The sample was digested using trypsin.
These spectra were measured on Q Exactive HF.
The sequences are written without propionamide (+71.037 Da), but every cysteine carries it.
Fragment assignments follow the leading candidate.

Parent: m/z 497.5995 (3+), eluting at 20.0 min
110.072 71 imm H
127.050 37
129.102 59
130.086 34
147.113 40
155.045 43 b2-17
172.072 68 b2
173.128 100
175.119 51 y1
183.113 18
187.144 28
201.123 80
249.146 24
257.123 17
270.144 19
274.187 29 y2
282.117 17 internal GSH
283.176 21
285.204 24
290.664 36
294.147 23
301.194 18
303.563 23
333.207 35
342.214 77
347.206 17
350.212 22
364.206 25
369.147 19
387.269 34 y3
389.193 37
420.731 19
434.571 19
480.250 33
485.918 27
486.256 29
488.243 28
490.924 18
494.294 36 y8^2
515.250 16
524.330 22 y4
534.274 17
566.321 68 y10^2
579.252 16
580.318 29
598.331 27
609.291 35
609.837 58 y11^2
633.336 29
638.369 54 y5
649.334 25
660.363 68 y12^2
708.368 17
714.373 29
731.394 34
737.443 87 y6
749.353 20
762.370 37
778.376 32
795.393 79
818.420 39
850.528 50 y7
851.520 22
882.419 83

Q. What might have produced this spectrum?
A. GNTSGSHIVNHLVR 0.99

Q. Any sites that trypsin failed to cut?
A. Missed sites: 0.

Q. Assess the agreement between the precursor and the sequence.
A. We calculate m/z 497.5989, so the error is +1.1 ppm.

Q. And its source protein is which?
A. Regulator of nonsense transcripts 1 (UPF1, A0AAA9T089), residues 180 to 193.